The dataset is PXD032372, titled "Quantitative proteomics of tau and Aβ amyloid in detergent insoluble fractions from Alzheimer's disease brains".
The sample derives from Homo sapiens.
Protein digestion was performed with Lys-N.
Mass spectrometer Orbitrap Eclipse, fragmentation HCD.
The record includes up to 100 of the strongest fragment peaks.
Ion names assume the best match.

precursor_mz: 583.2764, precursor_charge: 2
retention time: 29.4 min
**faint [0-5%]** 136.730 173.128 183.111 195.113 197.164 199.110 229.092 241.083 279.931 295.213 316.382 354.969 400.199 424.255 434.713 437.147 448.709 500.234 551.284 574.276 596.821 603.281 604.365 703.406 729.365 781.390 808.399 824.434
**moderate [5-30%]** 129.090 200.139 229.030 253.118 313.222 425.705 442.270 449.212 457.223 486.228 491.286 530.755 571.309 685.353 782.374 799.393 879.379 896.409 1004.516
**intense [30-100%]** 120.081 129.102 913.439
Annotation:
y2 253.118
b2 200.139
b3 313.222
b4 442.270
b5 571.309
b6 685.353
b7 799.393
b7^2 400.199
b8 913.439
b8^2 457.223
b9^2 530.755
b2-NH3 183.111
b3-H2O 295.213
b4-H2O 424.255
b7-H2O 781.390
b7-NH3 782.374
b8-NH3 896.409
b8-NH3^2 448.709
prec-H2O^2 574.276
internal NN 229.092
F immonium 120.081
Candidates:
1. KAIEENNNFS, 0.70
2. KALEENNNFS, 0.25
The sequence fits with Ile and with Leu.